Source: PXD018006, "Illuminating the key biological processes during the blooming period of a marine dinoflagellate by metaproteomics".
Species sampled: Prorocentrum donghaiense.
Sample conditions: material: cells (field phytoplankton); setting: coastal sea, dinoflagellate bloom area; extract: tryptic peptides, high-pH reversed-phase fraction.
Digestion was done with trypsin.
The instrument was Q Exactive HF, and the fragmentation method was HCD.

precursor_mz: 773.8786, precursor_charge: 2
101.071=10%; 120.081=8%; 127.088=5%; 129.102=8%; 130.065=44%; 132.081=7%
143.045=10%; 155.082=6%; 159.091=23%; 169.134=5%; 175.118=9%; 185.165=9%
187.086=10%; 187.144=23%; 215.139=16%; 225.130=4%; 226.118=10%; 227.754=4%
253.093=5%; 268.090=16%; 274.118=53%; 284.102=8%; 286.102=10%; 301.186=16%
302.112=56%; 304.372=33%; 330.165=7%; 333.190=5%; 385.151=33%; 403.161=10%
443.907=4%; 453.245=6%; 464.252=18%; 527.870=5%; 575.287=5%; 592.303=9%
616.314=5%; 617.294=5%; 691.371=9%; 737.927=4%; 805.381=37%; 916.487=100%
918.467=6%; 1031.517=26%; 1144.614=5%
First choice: DWTLDPQVQYGPK (0.99)
Mods: none
Monoisotopic mass: 1545.7464 Da
Matched intensity: 66%
Backbone bonds with an ion: 8 of 12
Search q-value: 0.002
Source protein: Nucleoside-diphosphate kinase (PCOR1329_LOCUS18876, A0ABN9RCM9)
Position in protein: 266-278
Assigned peaks:
* 916.487 = y8
* 302.112 = b2
* 274.118 = a2
* 385.151 = b3-H2O
* 1031.517 = y9
* 187.144 = TL-CO internal
* 159.091 = imm(W)
* 464.252 = y4
* 215.139 = TL internal
* 301.186 = y3
* 403.161 = b3
* 226.118 = PQ internal
* 101.071 = imm(Q)
* 592.303 = y5
* 691.371 = y6
* 129.102 = y1-H2O
* 284.102 = b2-H2O
* 330.165 = TLD internal
* 453.245 = PQVQ internal
* 155.082 = GP internal
* 127.088 = GP-CO internal
* 1144.614 = y10
* 575.287 = y5-NH3